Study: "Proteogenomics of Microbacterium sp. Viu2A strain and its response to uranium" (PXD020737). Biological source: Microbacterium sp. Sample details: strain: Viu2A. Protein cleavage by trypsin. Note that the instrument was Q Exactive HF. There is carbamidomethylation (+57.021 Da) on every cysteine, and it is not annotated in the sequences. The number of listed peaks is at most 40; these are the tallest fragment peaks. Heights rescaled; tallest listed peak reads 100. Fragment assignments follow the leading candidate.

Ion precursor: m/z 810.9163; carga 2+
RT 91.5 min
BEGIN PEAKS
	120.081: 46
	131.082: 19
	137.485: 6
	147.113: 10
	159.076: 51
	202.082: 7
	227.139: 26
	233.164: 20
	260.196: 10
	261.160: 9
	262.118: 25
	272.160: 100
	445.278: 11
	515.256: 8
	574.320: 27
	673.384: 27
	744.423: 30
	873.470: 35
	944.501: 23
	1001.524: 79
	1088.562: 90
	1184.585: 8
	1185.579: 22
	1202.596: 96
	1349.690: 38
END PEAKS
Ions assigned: 147.11 = y(1), 260.20 = y(2), 445.28 = y(4), 574.32 = y(5), 673.38 = y(6), 744.42 = y(7), 873.47 = y(8), 944.50 = y(9), 1001.52 = y(10), 1088.56 = y(11), 1202.60 = y(12), 159.08 = b(2), 272.16 = b(3), 1184.59 = y(12)-H2O, 1185.58 = y(12)-NH3, 515.26 = b(5)-H2O, 131.08 = a(2), 202.08 = internal NS, 233.16 = internal LF-CO, 261.16 = internal LF, 262.12 = internal FN, 120.08 = immonium F
Call: SALFNSGAEAVENAIK, 0.99
Calculated mass: 1619.8155 Da
Precursor error: +1.6 ppm
Intensity explained: 91%
Order not shown by the fragments: S1-A2, N13-A14